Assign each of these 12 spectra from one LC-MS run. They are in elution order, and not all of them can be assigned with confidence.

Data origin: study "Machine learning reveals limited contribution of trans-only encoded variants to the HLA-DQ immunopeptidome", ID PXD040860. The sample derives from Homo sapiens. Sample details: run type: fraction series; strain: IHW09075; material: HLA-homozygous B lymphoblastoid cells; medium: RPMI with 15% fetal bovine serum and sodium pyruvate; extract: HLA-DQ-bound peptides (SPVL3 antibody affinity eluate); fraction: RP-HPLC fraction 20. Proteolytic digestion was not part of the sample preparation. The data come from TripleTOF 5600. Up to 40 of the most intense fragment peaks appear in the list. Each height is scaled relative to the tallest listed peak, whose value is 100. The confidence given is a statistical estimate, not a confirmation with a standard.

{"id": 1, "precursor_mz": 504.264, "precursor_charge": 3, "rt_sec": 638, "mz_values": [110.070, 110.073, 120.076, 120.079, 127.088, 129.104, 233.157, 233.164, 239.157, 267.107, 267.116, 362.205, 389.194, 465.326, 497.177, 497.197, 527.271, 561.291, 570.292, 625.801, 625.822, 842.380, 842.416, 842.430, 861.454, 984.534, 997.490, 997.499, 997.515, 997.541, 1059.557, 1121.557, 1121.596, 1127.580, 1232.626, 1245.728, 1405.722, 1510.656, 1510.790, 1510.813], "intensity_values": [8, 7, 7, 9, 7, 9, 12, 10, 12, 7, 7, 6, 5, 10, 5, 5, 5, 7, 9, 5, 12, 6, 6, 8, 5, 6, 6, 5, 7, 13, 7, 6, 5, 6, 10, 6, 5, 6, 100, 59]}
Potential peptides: {"FIEHSVEVAHGKAS": "secure, 99%"}
Marked peaks: 110.070 immonium H, 120.079 immonium F, 233.164 a2, 362.205 y4, 527.271 b4, 561.291 y11 2+, 570.292 y6, 625.801 y12 2+, 842.416 b7, 984.534 y10, 1121.557 y11, 1232.626 y12-H2O, 1405.722 b13, 1510.790 parent

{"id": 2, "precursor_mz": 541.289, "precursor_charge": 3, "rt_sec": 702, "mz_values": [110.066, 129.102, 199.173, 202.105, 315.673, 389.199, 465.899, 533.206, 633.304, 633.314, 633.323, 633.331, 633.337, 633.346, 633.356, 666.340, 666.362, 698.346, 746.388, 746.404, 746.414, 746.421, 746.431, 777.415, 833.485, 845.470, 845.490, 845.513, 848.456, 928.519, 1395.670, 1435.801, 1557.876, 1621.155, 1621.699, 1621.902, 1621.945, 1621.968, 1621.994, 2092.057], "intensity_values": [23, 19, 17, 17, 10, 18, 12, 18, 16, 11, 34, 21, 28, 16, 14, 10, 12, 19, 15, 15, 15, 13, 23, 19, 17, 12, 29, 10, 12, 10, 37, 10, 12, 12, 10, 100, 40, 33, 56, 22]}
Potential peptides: {"LIHEHM[Oxidation]VITDRIE": "probable, 90%"}
Marked peaks: 315.673 b5 2+, 389.199 b6 2+, 465.899 y11 3+, 633.323 y5, 666.340 y11-CH4SO 2+, 698.346 y11 2+, 746.388 y12-NH3 2+, 746.404 y6, 845.470 y7, 928.519 y8-CH4SO, 1395.670 y11

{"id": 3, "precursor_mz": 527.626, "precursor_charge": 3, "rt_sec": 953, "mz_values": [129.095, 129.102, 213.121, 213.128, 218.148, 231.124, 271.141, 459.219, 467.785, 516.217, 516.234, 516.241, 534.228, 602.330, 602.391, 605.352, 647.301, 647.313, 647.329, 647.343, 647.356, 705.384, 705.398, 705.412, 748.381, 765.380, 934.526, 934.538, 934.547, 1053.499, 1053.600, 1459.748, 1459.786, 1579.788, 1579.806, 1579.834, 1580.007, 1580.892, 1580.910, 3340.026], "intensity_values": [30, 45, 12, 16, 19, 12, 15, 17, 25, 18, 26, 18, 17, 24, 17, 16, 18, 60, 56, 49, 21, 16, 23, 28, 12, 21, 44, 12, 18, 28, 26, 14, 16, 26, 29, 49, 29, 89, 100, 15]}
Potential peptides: {"LFRDDTKCLASIAK": "probable, 90%"}
Marked peaks: 129.102 y1-H2O, 218.148 y2, 467.785 y9 2+, 602.391 y6, 647.313 b5, 705.398 y7, 748.381 b6, 934.538 y9

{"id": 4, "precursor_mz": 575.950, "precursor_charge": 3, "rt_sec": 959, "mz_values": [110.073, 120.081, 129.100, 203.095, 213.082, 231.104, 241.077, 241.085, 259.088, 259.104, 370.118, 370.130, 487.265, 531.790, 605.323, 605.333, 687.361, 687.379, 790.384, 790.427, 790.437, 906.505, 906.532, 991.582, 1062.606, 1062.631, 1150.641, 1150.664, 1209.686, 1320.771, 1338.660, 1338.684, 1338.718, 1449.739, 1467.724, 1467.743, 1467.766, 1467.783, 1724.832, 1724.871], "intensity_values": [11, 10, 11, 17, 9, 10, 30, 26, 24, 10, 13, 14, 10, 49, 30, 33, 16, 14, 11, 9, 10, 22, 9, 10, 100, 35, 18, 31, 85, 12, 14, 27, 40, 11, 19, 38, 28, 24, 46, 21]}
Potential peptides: {"EEEEFGVVGNRSRFA": "probable, 90%"}
Marked peaks: 120.081 immonium F, 231.104 a2, 241.085 b2-H2O, 259.088 b2, 370.130 b3-H2O, 531.790 y10 2+, 605.323 y11 2+, 790.384 y7-NH3, 906.505 y8, 1062.606 y10, 1209.686 y11, 1338.684 y12, 1449.739 y13-H2O, 1467.743 y13

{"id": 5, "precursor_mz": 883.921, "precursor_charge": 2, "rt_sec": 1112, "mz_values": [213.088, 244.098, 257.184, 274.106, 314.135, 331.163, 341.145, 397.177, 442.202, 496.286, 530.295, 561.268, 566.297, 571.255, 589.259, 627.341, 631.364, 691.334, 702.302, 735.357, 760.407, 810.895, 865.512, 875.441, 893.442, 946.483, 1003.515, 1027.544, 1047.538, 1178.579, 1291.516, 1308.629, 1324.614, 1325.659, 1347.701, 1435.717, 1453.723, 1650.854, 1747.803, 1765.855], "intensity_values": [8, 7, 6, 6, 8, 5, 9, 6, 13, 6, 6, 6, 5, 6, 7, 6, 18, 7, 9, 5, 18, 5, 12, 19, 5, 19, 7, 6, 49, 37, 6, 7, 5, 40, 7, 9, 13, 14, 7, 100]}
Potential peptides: {"TPDQFMTADETRNLQ": "secure, 99%"}
Marked peaks: 213.088 int(PD), 244.098 int(DQ), 314.135 b3, 442.202 b4, 530.295 y4, 571.255 b5-H2O, 589.259 b5, 631.364 y5, 702.302 b6-H2O, 760.407 y6, 810.895 b14 2+, 875.441 y7, 946.483 y8, 1047.538 y9, 1178.579 y10, 1308.629 y11-NH3, 1325.659 y11, 1435.717 y12-H2O, 1453.723 y12

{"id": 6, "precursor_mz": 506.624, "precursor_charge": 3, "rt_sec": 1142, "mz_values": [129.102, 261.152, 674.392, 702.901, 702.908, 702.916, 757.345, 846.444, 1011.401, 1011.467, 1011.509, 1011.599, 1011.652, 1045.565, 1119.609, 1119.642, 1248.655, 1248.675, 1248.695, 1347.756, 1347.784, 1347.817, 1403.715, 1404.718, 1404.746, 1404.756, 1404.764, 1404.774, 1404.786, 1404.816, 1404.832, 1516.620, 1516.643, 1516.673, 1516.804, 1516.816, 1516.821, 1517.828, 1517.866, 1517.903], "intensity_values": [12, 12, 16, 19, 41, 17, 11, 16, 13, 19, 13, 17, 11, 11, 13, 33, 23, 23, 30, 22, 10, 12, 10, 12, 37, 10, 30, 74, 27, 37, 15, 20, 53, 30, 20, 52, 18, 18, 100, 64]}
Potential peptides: {"IGVEFGSRVVNVGGK": "probable, 90%"}
Marked peaks: 129.102 y1-H2O, 261.152 y3, 674.392 y13 2+, 702.901 y14 2+, 846.444 b8, 1119.642 y11, 1248.675 y12, 1347.756 y13, 1404.756 y14, 1517.866 parent

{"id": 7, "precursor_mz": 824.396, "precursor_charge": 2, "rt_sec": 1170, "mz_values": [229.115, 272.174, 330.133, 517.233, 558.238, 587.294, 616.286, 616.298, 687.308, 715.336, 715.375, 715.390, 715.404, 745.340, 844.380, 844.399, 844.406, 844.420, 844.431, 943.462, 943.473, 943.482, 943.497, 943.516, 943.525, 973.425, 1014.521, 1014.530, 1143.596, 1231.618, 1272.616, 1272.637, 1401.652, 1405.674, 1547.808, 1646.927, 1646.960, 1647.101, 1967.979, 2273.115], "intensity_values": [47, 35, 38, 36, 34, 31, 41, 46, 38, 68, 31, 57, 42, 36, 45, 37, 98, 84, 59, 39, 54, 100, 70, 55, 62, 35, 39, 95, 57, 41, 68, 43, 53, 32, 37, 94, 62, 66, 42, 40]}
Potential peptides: {"GSEDKVVEVAEEEEV": "secure, 99%"}
Marked peaks: 229.115 y2-H2O, 330.133 int(AEE), 517.233 b5, 616.298 b6, 687.308 y6-H2O, 715.375 b7, 844.406 b8, 943.473 b9, 1014.521 b10, 1143.596 b11, 1272.616 b12, 1401.652 b13

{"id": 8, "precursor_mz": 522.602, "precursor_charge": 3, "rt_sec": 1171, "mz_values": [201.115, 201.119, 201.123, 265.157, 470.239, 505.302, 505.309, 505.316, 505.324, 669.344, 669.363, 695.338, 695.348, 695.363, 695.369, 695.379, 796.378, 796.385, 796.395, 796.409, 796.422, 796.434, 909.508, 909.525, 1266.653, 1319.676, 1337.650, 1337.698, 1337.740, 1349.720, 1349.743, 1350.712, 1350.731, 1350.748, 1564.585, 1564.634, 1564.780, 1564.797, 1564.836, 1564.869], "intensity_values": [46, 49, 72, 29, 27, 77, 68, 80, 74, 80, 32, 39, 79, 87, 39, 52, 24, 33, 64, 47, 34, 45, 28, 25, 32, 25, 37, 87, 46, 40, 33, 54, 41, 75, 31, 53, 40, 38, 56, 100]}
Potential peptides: {"DLADELITPQGHEK": "probable, 90%"}
Marked peaks: 201.123 a2, 470.239 y4, 669.344 y12 2+, 695.348 y6, 796.395 y7, 909.508 y8, 1266.653 y11, 1319.676 y12-H2O, 1337.650 y12

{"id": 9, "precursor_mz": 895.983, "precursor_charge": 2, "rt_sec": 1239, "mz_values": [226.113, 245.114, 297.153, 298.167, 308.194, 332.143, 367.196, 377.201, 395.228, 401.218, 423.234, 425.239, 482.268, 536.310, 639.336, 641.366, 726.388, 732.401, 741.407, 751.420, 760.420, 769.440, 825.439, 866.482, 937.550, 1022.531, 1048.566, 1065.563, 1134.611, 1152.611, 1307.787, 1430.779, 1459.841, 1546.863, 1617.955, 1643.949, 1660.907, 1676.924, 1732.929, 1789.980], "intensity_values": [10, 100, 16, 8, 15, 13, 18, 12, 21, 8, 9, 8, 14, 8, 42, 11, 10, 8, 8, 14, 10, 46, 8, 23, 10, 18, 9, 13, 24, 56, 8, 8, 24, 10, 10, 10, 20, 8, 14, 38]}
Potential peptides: {"DKGLGGLQPAQSPPLSPE": "probable, 90%"}
Marked peaks: 226.113 b2-H2O, 245.114 y2, 332.143 y3, 395.228 int(SPPL), 425.239 b9-NH3 2+, 639.336 y6, 641.366 b7, 726.388 y7, 751.420 b8-H2O, 769.440 b8, 866.482 b9, 937.550 b10, 1022.531 y10, 1048.566 b11-NH3, 1065.563 b11, 1134.611 b12-H2O, 1152.611 b12, 1459.841 b15, 1546.863 b16, 1643.949 b17

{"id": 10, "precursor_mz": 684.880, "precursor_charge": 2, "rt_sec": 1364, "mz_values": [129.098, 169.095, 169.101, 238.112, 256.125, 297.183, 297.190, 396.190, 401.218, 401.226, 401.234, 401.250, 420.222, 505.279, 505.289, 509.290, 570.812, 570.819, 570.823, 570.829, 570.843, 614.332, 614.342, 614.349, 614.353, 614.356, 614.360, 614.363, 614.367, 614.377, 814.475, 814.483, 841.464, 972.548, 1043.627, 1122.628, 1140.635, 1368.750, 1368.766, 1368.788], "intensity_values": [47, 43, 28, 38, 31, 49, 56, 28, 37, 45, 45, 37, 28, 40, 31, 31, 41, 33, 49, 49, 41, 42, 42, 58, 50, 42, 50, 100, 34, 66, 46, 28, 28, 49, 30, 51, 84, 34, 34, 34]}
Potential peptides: {"DLPASASLPAKADL": "probable, 90%"}
Marked peaks: 570.819 y12 2+, 614.349 y6, 814.475 y8, 972.548 y10, 1122.628 b12, 1140.635 y12, 1368.750 parent

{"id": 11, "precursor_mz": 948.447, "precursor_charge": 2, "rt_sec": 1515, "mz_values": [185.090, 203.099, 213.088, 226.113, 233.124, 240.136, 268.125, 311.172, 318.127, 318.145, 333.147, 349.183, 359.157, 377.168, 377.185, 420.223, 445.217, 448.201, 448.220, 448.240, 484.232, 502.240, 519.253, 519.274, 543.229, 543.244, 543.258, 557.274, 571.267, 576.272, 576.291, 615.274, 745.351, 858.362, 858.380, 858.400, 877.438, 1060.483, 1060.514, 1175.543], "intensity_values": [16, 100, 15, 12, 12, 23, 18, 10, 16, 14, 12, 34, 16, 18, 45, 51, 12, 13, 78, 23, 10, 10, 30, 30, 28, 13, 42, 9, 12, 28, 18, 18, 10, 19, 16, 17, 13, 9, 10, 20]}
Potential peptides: {"[Gln->pyro-Glu]-QPAPAAGPYPSMPSTAADPS": "probable, 90%"}
Marked peaks: 185.090 y2-H2O, 203.099 y2, 213.088 int(DP), 240.136 int(APA), 311.172 int(APAA), 318.127 y3, 318.145 int(GPY), 349.183 a4, 359.157 int(TAAD), 377.185 b4, 420.223 a5, 448.220 b5, 502.240 b6-NH3, 519.253 b6, 543.244 y6-H2O, 557.274 int(PAAGPY), 576.272 b7, 745.351 y8, 858.362 y9-H2O, 1060.483 y11

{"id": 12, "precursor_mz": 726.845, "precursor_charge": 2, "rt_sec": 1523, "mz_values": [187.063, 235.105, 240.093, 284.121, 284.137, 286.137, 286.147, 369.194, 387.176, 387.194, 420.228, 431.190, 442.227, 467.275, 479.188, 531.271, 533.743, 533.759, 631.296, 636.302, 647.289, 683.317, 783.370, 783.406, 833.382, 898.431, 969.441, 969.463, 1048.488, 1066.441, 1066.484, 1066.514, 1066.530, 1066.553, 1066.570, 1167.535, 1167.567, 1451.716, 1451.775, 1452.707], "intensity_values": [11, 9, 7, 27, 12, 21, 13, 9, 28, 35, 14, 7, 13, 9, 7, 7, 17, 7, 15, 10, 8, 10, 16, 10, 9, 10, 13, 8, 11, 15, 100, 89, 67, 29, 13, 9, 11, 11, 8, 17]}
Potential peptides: {"PSTTMETQFPVSE-[Amidated]": "uncertain, 55%"}
Marked peaks: 286.137 b3, 387.194 b4, 647.289 b6, 1048.488 y9-H2O, 1066.484 y9, 1167.535 y10